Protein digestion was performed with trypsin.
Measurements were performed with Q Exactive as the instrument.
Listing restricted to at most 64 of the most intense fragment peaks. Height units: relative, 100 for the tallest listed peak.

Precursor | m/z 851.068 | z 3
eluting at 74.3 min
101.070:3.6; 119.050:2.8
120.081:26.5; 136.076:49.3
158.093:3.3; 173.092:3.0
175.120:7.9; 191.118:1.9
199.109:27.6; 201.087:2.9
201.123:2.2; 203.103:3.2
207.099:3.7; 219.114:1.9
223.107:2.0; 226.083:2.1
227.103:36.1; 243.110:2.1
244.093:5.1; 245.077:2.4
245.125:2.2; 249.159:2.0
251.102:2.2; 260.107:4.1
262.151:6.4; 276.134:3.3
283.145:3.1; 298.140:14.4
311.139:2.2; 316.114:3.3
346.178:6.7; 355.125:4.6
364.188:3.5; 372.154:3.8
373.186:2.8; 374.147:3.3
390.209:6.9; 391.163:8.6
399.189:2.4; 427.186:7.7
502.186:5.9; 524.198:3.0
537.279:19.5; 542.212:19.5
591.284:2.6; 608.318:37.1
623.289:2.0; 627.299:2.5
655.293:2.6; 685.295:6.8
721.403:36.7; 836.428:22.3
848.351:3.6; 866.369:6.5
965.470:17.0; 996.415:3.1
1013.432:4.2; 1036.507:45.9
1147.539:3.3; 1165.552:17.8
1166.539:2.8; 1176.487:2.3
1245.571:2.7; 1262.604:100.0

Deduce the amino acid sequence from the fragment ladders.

The neutral mass calculated from the precursor m/z 851.068 and charge 3+ is 2550.182 Da.

The y ladder begins at 19.018 (water plus a proton) and is read from the C-terminus:
y1 175.120: +156.102 = R
y2 262.151: +87.031 = S
y3 390.209: +128.058 = Q
y4 537.279: +147.070 = F
y5 608.318: +71.039 = A
y6 721.403: +113.085 = L/I
y7 836.428: +115.025 = D
y8 965.470: +129.042 = E
y9 1036.507: +71.037 = A
y10 1165.552: +129.045 = E
y11 1262.604: +97.052 = P
Last y ion to MH+: 1288.59 = an unassigned stretch

From the N-terminus, the b series, with one proton (1.007) as its origin:
b2 251.102: +250.095 = possibly S + Y
b3 364.188: +113.086 = L/I
b5 623.289: +259.101 = possibly C(+57.02) + V, or M + Q
b7 866.369: +243.080 = possibly D + Q, or E + N
b8 1013.432: +147.063 = F

Between the cleavages of b 1013.432 and y 1262.604, by the precursor mass: 276.16 = possibly L/I + Y

Partial sequence: [250.095]L[259.101][243.080]F[276.16]PEAEDLAFQSR. I and L are not distinguished.

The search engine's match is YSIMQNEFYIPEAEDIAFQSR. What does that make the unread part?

250.095 Da is YS, whose residues add up to 250.095.
259.101 Da is MQ, whose residues add up to 259.099.
243.080 Da is NE, whose residues add up to 243.086.
276.16 Da is YI, whose residues add up to 276.147.
The whole peptide comes to 2550.174 Da, against 2550.182 measured.

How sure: 0.99
Ions assigned: 101.070 [imm(Q)] | 120.081 [imm(F)] | 136.076 [imm(Y)] | 158.093 [y1-NH3] | 173.092 [int EA-CO] | 175.120 [y1] | 191.118 [int AF-CO] | 199.109 [int PE-CO] | 201.087 [int EA] | 201.123 [int SI] | 219.114 [int AF] | 223.107 [a2] | 226.083 [int NE-H2O] | 227.103 [int PE] | 243.110 [int QN] | 244.093 [int NE] | 245.077 [int ED] | 245.125 [y2-NH3] | 251.102 [b2] | 260.107 [int MQ] | 262.151 [y2] | 276.134 [int FQ] | 283.145 [int FY-CO] | 298.140 [int PEA] | 311.139 [int FY] | 316.114 [int AED] | 346.178 [b3-H2O] | 364.188 [b3] | 372.154 [int QNE] | 373.186 [y3-NH3] | 374.147 [int MQN] | 390.209 [y3] | 391.163 [int NEF] | 427.186 [int PEAE] | 537.279 [y4] | 542.212 [int PEAED] | 591.284 [y5-NH3] | 608.318 [y5] | 623.289 [b5] | 655.293 [int PEAEDI] | 721.403 [y6] | 836.428 [y7] | 866.369 [b7] | 965.470 [y8] | 996.415 [b8-NH3] | 1013.432 [b8] | 1036.507 [y9] | 1147.539 [y10-H2O] | 1165.552 [y10] | 1245.571 [y11-NH3] | 1262.604 [y11]